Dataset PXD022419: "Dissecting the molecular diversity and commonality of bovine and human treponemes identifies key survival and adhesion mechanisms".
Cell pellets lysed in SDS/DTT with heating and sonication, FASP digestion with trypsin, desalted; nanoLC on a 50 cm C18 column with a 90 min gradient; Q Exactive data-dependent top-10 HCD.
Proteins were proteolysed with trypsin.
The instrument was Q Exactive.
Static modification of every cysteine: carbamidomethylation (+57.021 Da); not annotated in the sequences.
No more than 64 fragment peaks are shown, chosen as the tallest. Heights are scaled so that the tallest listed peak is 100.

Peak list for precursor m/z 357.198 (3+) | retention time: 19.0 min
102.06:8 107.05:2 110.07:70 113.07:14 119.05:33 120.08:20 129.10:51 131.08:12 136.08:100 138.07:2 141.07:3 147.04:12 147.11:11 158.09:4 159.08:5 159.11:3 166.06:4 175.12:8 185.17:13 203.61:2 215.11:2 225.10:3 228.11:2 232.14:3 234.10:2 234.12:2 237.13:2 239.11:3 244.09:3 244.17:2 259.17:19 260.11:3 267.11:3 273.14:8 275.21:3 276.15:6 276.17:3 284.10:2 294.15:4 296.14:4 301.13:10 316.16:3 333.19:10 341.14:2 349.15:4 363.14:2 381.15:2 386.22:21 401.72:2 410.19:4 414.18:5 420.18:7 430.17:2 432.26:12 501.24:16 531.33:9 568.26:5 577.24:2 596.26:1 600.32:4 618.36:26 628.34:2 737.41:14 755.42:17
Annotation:
| m/z | ion |
|---|---|
| 175.12 | y1+ +R |
| 232.14 | y2+ +G |
| 333.19 | y3+ +T |
| 432.26 | y4+ +V |
| 531.33 | y5+ +V |
| 618.36 | y6+ +S |
| 755.42 | y7+ +H |
| 159.08 | b2+ +GT |
| 158.09 | y1-NH3+ |
| 215.11 | y2-NH3+ |
| 316.16 | y3-NH3+ |
| 737.41 | y7-H2O+ |
| 141.07 | b2-H2O+ |
| 131.08 | a2+ |
| 294.15 | internal GVH |
| 110.07 | immonium H |
Putative peptide: GTGVHSVVTGR [firm]
Chemical formula: C44H76N16O15 | Monoisotopic mass: 1068.5676 Da | Matched intensity: 32% | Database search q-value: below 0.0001 | From protein: Pyruvate kinase (HMPREF9195_00293, A0AA87NN21) | Protein positions: 481-491 | Observed mass: 1068.572 Da | Order not fixed by the main ion series: G1-T2, G3-V4